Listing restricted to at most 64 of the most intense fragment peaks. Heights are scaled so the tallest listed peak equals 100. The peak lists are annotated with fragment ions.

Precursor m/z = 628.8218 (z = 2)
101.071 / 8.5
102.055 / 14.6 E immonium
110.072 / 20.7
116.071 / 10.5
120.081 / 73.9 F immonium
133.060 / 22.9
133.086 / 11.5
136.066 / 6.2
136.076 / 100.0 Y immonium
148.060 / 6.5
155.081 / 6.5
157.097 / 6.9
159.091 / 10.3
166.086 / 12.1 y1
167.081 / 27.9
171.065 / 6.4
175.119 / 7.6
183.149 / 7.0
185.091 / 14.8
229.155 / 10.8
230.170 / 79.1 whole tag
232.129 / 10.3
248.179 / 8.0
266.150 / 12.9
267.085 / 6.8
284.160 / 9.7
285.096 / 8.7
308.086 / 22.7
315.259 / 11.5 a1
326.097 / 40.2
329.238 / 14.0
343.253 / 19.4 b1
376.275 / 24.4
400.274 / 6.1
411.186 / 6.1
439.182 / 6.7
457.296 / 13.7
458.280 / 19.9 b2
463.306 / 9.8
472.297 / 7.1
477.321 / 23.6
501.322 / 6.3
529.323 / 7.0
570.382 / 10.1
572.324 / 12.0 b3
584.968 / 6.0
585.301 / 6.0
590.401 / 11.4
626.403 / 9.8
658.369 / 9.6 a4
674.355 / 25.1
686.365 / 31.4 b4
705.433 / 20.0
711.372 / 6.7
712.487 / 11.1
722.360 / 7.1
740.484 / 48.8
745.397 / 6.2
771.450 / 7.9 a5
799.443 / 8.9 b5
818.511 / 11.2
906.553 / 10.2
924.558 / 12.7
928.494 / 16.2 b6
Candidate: [+229.1629]-IDNNLEYF (0.85)
PTMs: a TMT 6/10/11-plex tag on the N-terminus
Monoisotopic mass: 1255.6288 Da
Error: +0.2 ppm
Bonds covered: 7 of 7
Specificity: one end was not made by the enzyme
Stretches of unproven order: none

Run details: Biological source: Equus caballus. Recorded for this sample: material: saliva; mixed conditions: acute abdominal disease and healthy horses with pooled internal standard. Enzyme: trypsin. The instrument was Q Exactive Plus.